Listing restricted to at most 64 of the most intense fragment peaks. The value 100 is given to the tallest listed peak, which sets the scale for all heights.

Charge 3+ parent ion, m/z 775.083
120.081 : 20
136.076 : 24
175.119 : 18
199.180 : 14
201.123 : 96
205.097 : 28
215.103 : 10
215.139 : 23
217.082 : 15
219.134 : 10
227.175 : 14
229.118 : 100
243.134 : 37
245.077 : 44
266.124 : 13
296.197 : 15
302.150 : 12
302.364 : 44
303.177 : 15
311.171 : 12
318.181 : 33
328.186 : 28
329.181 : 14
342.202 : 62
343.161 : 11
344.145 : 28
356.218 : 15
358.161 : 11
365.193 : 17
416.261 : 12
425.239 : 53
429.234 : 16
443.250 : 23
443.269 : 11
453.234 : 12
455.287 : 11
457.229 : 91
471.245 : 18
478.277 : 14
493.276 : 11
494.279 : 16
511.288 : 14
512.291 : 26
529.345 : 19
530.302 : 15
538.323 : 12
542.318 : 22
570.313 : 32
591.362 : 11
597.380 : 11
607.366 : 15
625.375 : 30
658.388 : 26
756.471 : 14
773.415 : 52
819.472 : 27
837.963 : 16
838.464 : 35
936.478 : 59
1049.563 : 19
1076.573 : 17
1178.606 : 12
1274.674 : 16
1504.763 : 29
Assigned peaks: 175.119 = y1; 416.261 = y3; 529.345 = y4; 658.388 = y5; 773.415 = y6; 936.478 = y7; 1049.563 = y8; 1178.606 = y9; 1504.763 = y12; 229.118 = b2; 342.202 = b3; 455.287 = b4; 819.472 = b8; 1274.674 = b12; 201.123 = a2; 266.124 = internal-AGH; 358.161 = internal-DEL; 365.193 = internal-AGHV; 136.076 = immonium Y
First choice: DILIAGHVPTQELYDELQLR - very high, 99%
Mods: none | Molecular formula: C104H167N27O33 | Explained intensity: 39% | Cleavages seen: 12 of 19 | Order not shown by the fragments: D1-I2, A5-V8, P9-Q11, Q18-L19

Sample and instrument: The sample comes from Legionella pneumophila. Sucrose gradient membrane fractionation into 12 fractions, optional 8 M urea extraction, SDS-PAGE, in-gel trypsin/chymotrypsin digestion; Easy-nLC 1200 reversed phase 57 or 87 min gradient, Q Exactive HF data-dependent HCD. Cleaved with trypsin. Fragmentation by HCD.